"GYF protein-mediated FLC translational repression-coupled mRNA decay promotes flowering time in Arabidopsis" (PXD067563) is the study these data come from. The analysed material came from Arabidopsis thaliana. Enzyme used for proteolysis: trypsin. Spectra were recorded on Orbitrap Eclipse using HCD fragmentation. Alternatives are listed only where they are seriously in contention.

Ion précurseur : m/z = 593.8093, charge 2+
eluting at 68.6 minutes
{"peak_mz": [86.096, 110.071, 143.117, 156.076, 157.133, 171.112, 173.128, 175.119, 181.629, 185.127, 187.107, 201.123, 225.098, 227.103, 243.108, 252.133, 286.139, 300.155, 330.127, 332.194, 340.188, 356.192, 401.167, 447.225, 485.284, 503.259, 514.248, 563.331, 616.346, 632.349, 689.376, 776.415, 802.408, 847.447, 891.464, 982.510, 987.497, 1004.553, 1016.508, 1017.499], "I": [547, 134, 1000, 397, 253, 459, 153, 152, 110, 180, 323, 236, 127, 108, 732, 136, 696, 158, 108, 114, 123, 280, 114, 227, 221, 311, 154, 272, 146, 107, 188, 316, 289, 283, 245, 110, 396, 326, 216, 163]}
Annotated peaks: imm L/I = 86.10 | imm H = 110.07 | a2 = 143.12 | y1 = 156.08 | int(AL-CO) = 157.13 | b2 = 171.11 | int(IS-CO) = 173.13 | int(AL) = 185.13 | int(IS) = 201.12 | y2-H2O = 225.10 | y2 = 243.11 | b3 = 286.14 | int(DAL) = 300.16 | int(DVD) = 330.13 | int(ALF) = 332.19 | y3 = 356.19 | int(DVDA) = 401.17 | int(DALF) = 447.23 | y4 = 503.26 | y5 = 616.35 | y7 = 802.41 | y9 = 1016.51
Peptide call: GLDVDALFISH, 99%
Precursor mass error: +0.9 ppm | Intensity explained: 65% | Bond coverage: 8 of 10 | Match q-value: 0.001 | Neutral mass: 1185.604 Da | Termini: one end was not made by the enzyme | Residues whose order the peaks leave open: G1-L2, D5-A6